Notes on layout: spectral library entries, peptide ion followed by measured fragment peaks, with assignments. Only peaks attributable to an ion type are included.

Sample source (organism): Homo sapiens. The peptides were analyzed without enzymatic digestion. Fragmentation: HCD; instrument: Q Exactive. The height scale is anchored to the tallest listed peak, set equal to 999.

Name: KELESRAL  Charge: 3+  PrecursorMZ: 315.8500
86.097:999 = imm. L/I
446.272:475 = y4
84.081:417 = imm. K-NH3
102.055:388 = imm. E
84.045:265 = imm. E-H2O
557.304:264 = y5-H2O
240.134:235 = b2-H2O
371.229:226 = b3
132.102:121 = y1
353.219:95 = b3-H2O
258.144:84 = b2
359.241:79 = y3
101.108:59 = a1
575.315:50 = y5
241.118:42 = b2-NH3
354.203:33 = b3-NH3
444.222:31 = ESRA internal
203.139:29 = y2
363.202:28 = b6-H2O^2
Match confidence: 0.99

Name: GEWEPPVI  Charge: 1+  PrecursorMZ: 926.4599
425.276:999 = y4
86.097:69 = imm. L/I
328.223:62 = y3
159.091:62 = imm. W
294.181:55 = PPV internal
373.150:33 = b3
72.081:30 = imm. V
197.128:30 = PV internal
795.362:29 = b7
70.066:29 = imm. P
316.129:25 = EW internal
169.133:22 = PV-CO internal
502.192:22 = b4
599.244:21 = b5
187.072:16 = b2
231.171:15 = y2
413.181:14 = WEP internal
132.102:12 = y1
195.112:12 = PP internal
407.266:11 = y4-H2O
Match confidence: 0.99

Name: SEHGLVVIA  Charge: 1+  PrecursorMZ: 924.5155
623.314:999 = b6
722.382:888 = b7
524.247:667 = b5
835.466:410 = b8
411.162:261 = b4
496.251:166 = a5
595.323:149 = a6
354.140:149 = b3
708.441:108 = y7
694.387:100 = a7
605.303:98 = b6-H2O
704.371:88 = b7-H2O
407.240:79 = HGLV internal
110.070:60 = imm. H
369.249:54 = GLVV internal
807.471:52 = a8
817.455:45 = b8-H2O
308.172:35 = HGL internal
506.235:34 = b5-H2O
270.181:28 = GLV internal
86.096:22 = imm. L/I
Match confidence: 0.99

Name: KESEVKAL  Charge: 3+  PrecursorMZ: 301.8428
86.097:999 = imm. L/I
84.081:938 = imm. K-NH3
72.081:752 = imm. V
331.234:463 = y3
84.045:302 = imm. E-H2O
102.055:294 = imm. E
240.134:172 = b2-H2O
258.145:169 = b2
345.176:165 = b3
430.302:156 = y4
132.102:154 = y1
474.221:126 = b4
377.708:84 = b7-H2O^2
541.335:79 = y5-H2O
378.203:75 = b7-NH3^2
101.108:68 = a1
327.166:67 = b3-H2O
456.208:51 = b4-H2O
203.139:48 = y2
173.092:44 = b3^2
299.207:44 = VKA internal
386.714:42 = b7^2
Match confidence: 0.99

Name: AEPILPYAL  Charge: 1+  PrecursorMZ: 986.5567
463.255:999 = y4
524.308:334 = b5
324.228:300 = PIL internal
411.224:300 = b4
332.160:268 = PYA internal
86.097:251 = imm. L/I
576.339:234 = y5
70.066:216 = imm. P
298.139:159 = b3
136.076:141 = imm. Y
496.314:129 = a5
786.476:127 = y7
383.229:107 = a4
855.464:83 = b8
655.384:64 = PILPYA internal
445.248:62 = y4-H2O
366.203:62 = y3
Match confidence: 0.99